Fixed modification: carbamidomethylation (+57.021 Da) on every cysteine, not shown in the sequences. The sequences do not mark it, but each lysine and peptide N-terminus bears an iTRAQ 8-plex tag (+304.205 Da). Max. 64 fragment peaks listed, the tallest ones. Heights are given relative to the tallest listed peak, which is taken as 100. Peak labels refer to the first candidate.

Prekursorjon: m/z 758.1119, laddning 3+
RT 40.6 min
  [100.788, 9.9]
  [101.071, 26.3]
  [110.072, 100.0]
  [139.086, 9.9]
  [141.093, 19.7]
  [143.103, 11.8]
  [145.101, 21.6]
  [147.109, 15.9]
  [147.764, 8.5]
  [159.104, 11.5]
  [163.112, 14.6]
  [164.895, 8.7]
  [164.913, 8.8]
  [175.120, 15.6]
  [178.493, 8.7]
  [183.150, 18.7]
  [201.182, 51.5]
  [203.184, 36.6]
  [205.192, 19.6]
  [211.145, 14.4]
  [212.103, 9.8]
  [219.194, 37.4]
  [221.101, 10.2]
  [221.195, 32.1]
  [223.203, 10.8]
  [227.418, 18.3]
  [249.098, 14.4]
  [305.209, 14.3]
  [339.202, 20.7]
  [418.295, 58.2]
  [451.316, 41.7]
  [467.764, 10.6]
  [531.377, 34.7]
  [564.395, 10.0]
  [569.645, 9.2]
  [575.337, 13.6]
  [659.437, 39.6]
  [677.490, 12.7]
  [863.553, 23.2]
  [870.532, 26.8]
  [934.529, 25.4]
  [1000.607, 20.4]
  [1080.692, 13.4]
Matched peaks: {"y1+": 451.316, "y2+": 564.395, "y3+": 677.490, "y5+": 863.553, "y6+": 1000.607, "b1+": 418.295, "b2+": 531.377, "b3+": 659.437, "b5+": 934.529, "b5-CH4SO+": 870.532, "int QPI": 339.202, "imm(Q)": 101.071, "imm(H)": 110.072, "tag ion": 305.209}
Putative IDs:
1. LLQM[Oxidation]QPIQHGEIIK: 99%
Chemical formula: C88[13C]14H174N26[15N]2O27S
Theoretical neutral mass: 2271.3234 Da
Error: -4.2 ppm
Backbone bonds with an ion: 9 of 13
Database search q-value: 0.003

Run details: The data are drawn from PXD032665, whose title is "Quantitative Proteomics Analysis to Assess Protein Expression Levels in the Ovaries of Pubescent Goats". Source organism: Capra hircus. Proteolysis was carried out with trypsin. Spectra were acquired on Q Exactive HF.